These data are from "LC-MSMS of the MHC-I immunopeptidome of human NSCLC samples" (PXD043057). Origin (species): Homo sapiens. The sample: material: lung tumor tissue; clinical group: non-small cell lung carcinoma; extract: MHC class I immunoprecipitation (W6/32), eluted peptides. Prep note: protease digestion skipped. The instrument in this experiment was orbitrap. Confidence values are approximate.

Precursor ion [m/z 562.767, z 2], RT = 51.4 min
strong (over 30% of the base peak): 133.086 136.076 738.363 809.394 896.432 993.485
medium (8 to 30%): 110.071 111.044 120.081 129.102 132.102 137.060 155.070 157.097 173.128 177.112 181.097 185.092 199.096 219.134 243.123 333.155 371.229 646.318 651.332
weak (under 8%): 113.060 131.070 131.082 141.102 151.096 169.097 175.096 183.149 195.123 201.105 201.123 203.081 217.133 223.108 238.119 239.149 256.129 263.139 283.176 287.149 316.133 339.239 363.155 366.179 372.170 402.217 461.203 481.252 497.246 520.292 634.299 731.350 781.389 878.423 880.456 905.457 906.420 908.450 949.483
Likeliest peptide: MPSASMTRLM - confident, 99%
Modifications: none
Bonds covered: 7 of 9
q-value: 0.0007
Protein: Protein NDRG1 (NDRG1, Q92597)
Residues: 315-324
Precursor neutral mass: 1123.519 Da
Residues the ladder does not order: T7-R8, L9-M10
Interpreted peaks:
- y8+, 896.43
- y7+, 809.39
- y6+, 738.36
- y9+, 993.49
- y5+, 651.33
- b3+, 316.13
- y8-H2O+, 878.42
- y2+, 263.14
- int. PSA-H2O, 238.12
- a2+, 201.11
- y4+, 520.29
- int. PSA, 256.13
- y9++, 497.25
- y3-NH3+, 402.22
- y5-NH3+, 634.30